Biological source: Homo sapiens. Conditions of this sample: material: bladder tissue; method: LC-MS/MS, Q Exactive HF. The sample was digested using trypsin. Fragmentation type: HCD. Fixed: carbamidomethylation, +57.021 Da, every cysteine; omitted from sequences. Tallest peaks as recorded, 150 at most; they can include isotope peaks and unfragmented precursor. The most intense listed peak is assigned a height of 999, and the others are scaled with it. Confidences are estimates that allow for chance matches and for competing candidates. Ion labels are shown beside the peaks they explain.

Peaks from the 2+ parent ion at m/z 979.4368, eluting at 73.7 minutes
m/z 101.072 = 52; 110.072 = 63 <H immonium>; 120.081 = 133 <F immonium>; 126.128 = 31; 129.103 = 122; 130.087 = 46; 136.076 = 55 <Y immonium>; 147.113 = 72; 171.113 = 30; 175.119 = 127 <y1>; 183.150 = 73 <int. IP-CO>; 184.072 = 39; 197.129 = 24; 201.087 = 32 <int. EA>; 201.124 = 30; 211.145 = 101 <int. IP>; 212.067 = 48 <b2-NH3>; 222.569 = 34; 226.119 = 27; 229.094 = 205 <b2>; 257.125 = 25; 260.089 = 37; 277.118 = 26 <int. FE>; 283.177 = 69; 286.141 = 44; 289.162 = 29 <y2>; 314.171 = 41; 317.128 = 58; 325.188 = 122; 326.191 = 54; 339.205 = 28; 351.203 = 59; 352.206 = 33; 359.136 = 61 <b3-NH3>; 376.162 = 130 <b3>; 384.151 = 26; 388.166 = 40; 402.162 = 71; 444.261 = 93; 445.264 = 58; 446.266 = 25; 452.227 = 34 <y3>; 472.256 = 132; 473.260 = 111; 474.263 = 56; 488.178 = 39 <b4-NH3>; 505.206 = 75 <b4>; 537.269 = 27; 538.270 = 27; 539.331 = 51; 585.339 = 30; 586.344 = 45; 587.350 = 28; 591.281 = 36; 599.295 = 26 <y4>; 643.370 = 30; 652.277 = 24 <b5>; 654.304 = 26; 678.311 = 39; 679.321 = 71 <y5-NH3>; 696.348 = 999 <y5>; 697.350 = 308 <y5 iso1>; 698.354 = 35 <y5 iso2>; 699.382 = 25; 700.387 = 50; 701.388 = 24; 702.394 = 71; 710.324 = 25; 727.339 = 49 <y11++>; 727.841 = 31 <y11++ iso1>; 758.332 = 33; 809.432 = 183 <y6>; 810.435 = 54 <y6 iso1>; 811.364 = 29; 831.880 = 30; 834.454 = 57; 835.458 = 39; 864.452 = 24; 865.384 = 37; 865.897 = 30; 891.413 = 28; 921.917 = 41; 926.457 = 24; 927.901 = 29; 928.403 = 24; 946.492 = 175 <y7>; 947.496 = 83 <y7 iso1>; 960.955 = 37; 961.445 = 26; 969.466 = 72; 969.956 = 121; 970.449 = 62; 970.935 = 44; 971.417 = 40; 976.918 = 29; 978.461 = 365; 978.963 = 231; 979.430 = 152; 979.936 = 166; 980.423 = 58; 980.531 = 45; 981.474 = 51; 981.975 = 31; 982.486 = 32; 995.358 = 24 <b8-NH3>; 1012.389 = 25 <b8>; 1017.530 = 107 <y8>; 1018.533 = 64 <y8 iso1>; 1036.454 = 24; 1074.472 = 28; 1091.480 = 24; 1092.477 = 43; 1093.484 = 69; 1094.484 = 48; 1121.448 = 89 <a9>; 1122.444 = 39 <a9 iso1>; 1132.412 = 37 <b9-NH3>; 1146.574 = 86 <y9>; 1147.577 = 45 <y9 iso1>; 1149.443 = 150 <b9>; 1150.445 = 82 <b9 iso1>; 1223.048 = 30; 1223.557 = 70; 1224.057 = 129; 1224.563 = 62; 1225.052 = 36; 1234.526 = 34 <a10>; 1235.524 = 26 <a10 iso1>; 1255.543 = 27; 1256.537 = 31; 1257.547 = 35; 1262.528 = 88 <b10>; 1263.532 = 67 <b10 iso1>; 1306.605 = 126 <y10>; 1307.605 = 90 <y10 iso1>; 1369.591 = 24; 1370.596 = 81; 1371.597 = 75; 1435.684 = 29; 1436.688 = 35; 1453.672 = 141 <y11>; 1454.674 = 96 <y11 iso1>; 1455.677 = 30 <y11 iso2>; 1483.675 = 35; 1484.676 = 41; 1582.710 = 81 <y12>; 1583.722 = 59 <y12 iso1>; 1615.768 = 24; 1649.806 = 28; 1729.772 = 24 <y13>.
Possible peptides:
#1 NNFEFCEAHIPFYNR 99%
Chemical formula: C89H120N24O25S
Matched intensity: 48%
Order not fixed by the main ion series: none